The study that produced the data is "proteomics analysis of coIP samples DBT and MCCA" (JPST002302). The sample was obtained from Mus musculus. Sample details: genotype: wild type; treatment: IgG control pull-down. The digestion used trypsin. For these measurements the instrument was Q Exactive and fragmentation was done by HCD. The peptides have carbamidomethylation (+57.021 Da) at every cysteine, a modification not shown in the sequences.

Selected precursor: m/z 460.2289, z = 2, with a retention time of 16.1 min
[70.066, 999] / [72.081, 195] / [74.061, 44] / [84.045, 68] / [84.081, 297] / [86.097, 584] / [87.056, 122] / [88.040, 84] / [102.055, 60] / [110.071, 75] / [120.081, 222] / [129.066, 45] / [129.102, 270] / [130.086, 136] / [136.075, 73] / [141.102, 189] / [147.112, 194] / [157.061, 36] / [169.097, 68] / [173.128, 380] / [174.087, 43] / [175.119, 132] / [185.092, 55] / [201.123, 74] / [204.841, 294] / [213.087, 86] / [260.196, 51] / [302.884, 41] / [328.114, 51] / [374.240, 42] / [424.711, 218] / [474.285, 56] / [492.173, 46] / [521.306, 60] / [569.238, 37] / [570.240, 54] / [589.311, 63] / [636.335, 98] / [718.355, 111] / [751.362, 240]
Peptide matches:
1. APN(deam)DFNLK - very high
Mods: deamidation on N3 | Monoisotopic mass: 918.4447 Da | Precursor error: -1.6 ppm | Intensity explained: 69% | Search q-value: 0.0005 | Measured neutral mass: 918.443 Da
Annotation:
- y1, 147.112
- y2, 260.196
- y3, 374.240
- y4, 521.306
- y5, 636.335
- y6, 751.362
- y7++, 424.711
- b2, 169.097
- y1-H2O, 129.102
- y1-NH3, 130.086
- a2, 141.102
- PN(deam)-CO internal, 185.092
- PN(deam) internal, 213.087
- PN(deam)D internal, 328.114
- N(deam)DFN internal, 492.173
- immonium P, 70.066
- immonium K-NH3, 84.081
- immonium L/I, 86.097
- immonium N, 87.056
- immonium D, 88.040
- immonium F, 120.081